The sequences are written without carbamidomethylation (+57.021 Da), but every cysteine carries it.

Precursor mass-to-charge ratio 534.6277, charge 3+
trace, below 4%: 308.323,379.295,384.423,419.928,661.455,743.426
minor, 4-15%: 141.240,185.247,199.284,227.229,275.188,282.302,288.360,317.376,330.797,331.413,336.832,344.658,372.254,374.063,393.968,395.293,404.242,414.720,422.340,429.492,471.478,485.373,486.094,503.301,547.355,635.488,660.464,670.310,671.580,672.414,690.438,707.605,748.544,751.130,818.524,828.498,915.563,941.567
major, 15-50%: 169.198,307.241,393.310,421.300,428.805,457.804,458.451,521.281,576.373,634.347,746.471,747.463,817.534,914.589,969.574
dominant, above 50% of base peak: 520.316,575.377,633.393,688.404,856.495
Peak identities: no assignments
ID: TSRTEIPALLVNCK (uncertain)

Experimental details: Sample conditions: run type: standard. Precursor fragmentation: HCD. No biological sample was used; the peptides were synthesised.